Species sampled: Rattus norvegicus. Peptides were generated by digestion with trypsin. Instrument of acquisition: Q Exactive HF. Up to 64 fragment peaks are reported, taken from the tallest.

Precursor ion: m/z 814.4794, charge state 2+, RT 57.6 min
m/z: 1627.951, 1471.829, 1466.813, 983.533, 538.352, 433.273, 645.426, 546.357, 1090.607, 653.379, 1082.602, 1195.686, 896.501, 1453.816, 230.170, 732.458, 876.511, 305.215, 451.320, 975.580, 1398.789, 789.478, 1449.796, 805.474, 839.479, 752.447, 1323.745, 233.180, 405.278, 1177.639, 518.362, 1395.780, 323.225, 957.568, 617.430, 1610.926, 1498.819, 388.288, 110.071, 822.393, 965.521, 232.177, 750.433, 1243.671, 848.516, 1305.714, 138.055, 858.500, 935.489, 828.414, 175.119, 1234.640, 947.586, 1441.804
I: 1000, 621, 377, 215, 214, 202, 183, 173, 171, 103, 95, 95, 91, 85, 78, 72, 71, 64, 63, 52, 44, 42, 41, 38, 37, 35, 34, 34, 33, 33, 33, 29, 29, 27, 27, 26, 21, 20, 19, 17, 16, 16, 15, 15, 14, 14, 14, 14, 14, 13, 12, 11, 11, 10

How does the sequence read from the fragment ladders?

Taking the precursor at m/z 814.4794 with its charge of 2+, we get a neutral mass of 1626.944 Da.

y ions: C-terminus first, starting mass water plus a proton (19.018):
y1 451.320: +432.302 = K(+304.21)
y2 538.352: +87.032 = S
y3 653.379: +115.027 = maybe D
y4 752.447: +99.068 = V
y5 839.479: +87.032 = S
y6 896.501: +57.022 = G
y7 983.533: +87.032 = S
y8 1082.602: +99.069 = V
y9 1195.686: +113.084 = L/I
From the final y ion to the whole peptide (MH+): 432.27 = Q with the terminal +304.21

Stepping through the b ions from the N-terminus, beginning from a proton (1.007):
b1 433.273: +432.266 = Q with the terminal +304.21
b2 546.357: +113.084 = L/I
b3 645.426: +99.069 = V
b4 732.458: +87.032 = S
b5 789.478: +57.020 = G
b6 876.511: +87.033 = S
b7 975.580: +99.069 = V
b8 1090.607: +115.027 = maybe D
b9 1177.639: +87.032 = S
Subtracting water and the last b ion from MH+: 432.30 = K(+304.21)

That gives [TMTpro]-QLVSGSV[115.027 Da]SK[TMTpro]; these steps do not settle the rest. Leu and Ile weigh the same, so both are written L.

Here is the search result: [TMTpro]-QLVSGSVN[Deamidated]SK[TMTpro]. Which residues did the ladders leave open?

115.027: N[Deamidated], 115.027 by calculation
Whole peptide: calculated 1626.944 Da, measured 1626.944.

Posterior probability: 99%
Annotation: {"whole tag": 305.215, "a1": 405.278, "b1": 433.273, "y1": 451.320, "a2": 518.362, "y2": 538.352, "b2": 546.357, "a3": 617.430, "b3": 645.426, "y3": 653.379, "b4": 732.458, "y4": 752.447, "b5": 789.478, "p-H2O(2+)": 805.474, "y5": 839.479, "a6": 848.516, "b6-H2O": 858.500, "b6": 876.511, "y6": 896.501, "a7": 947.586, "b7-H2O": 957.568, "y7-H2O": 965.521, "b7": 975.580, "y7": 983.533, "y8": 1082.602, "b8": 1090.607, "b9": 1177.639, "y9": 1195.686, "p": 1627.951}